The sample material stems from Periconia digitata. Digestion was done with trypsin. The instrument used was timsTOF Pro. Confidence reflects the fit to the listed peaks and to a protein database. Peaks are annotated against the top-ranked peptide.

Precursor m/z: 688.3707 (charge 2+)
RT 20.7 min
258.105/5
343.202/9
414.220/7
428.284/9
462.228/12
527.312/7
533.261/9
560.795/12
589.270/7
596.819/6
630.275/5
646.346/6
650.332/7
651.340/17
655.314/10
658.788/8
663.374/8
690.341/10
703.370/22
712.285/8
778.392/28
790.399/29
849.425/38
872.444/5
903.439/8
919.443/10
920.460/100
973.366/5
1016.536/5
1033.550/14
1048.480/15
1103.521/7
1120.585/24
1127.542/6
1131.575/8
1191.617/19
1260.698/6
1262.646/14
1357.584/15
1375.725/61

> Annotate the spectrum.
650.332: y6, 778.392: y7 +Q, 849.425: y8 +A, 920.460: y9 +A, 1033.550: y10 +L, 1120.585: y11 +S, 560.795: y11++, 1191.617: y12 +A, 1262.646: y13 +A, 343.202: b4, 527.312: b6 +LA, 903.439: y9-NH3, 1016.536: y10-NH3

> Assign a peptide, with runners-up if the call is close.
{"LAASLAAQSELSSK": "very high"}

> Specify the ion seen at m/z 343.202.
Ion b4 is the peak at m/z 343.202: the first 4 residues (LAAS), charge 1+.

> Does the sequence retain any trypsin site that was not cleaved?
There are none.